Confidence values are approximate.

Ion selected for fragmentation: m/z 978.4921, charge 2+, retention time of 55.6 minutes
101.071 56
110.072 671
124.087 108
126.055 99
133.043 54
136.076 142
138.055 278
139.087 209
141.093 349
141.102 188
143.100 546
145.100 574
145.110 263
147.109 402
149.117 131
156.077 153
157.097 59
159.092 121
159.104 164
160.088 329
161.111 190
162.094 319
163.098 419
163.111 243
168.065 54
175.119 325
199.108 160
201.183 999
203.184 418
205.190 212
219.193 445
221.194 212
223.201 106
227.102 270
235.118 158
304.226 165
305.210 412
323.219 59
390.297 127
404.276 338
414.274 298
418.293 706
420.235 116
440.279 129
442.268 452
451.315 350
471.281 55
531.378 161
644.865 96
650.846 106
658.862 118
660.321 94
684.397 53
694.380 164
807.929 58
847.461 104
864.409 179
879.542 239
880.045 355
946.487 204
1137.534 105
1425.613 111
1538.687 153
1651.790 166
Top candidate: [iTRAQ8plex]-LLC[Carbamidomethyl]QC[Carbamidomethyl]LGFGSGHFR
Conf.: 0.90
Could also be: -
Modified residues: an iTRAQ 8-plex tag on the N-terminus, carbamidomethylation on C3 and carbamidomethylation on C5
Chemical formula: C79[13C]7H134N25[15N]O22S2
Bonds covered: 6 of 13
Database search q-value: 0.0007
Precursor neutral mass: 1954.970 Da
Assignments:
ion	m/z
imm(Q)	101.07
imm(H)	110.07
imm(C(cam))	133.04
y1	175.12
intact tag	305.21
a1	390.30
b1	418.29
b2	531.38
y6	660.32
y8	864.41
y10	1137.53
y12	1425.61
y13	1538.69

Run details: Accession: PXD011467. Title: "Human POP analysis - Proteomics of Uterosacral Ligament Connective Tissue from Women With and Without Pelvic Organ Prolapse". This one is from Homo sapiens. Sample details: material: uterosacral ligament connective tissue. For digestion, trypsin was used. MS/MS acquired on Q Exactive.